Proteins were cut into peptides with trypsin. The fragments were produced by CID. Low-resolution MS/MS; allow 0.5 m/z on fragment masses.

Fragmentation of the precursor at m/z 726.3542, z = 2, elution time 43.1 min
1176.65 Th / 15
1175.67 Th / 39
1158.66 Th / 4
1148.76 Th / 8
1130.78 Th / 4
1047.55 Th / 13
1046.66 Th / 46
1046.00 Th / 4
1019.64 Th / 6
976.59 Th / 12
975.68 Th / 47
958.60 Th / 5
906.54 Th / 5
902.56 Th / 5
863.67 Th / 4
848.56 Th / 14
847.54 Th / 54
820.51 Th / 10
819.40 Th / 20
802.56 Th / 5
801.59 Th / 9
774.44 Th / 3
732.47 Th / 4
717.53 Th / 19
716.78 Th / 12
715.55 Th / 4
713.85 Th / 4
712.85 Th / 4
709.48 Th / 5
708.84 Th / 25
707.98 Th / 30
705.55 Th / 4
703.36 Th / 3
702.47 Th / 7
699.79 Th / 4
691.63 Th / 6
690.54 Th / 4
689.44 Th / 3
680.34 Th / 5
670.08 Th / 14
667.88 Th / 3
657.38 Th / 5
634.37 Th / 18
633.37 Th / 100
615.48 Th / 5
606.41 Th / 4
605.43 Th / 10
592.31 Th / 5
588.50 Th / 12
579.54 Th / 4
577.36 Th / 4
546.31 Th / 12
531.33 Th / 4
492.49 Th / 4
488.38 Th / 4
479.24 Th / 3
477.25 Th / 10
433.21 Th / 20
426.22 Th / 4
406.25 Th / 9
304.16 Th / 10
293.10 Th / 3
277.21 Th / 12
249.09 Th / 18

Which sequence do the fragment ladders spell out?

For precursor m/z 726.3542 and charge 2+: neutral mass 1450.694 Da.

Stepping through the y ions from the C-terminus, beginning from water plus a proton (19.018):
y2 304.16: +285.14 = a mass that would fit E + R, or V + W
y3 433.21: +129.05 = E
y4 546.31: +113.10 = L/I
y5 633.37: +87.06 = S
y6 732.47: +99.10 = V
y7 847.54: +115.07 = D
y8 975.68: +128.14 = K/Q
y9 1046.66: +70.98 = A
y10 1175.67: +129.01 = E
Delta (MH+ - last y): 276.03 = a mass that would fit E + F, or E + M(+15.99), or L/I + Y

b fragments, read from the N-terminus, starting with one proton (1.007):
b2 277.21: +276.20 = a mass that would fit E + F, or E + M(+15.99), or L/I + Y
b3 406.25: +129.04 = E
b4 477.25: +71.00 = A
b5 605.43: +128.18 = K/Q
b7 819.40: +213.97 = a mass that would fit D + V, or L/I + T
b8 906.54: +87.14 = S
b9 1019.64: +113.10 = L/I
Mass difference, last b ion to MH+ minus H2O: 414.05 = a gap, left open

What the steps support is (276.20 Da)EA(K/Q)DVSLE(285.14 Da); they leave the rest open. Read L as L or I.

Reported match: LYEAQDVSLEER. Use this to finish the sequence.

The gap of 276.20 is LY, calculated 276.147.
The gap of 285.14 is ER, calculated 285.144.
Its calculated mass is 1450.694 Da, and the precursor gives 1450.694.

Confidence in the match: 99%
Interpreted peaks:
- a2, 249.09
- b2, 277.21
- y2, 304.16
- b3, 406.25
- y3, 433.21
- b4, 477.25
- y8 2+, 488.38
- y4, 546.31
- a5, 577.36
- y10 2+, 588.50
- b5, 605.43
- b5 M+1, 606.41
- y5, 633.37
- y5 M+1, 634.37
- y11 2+, 670.08
- b6-H2O, 702.47
- parent-H2O 2+, 717.53
- y6, 732.47
- b7, 819.40
- b7 M+1, 820.51
- y7, 847.54
- y7 M+1, 848.56
- b8, 906.54
- y8, 975.68
- y8 M+1, 976.59
- b9, 1019.64
- y9, 1046.66
- y9 M+1, 1047.55
- y10-NH3, 1158.66
- y10, 1175.67
- y10 M+1, 1176.65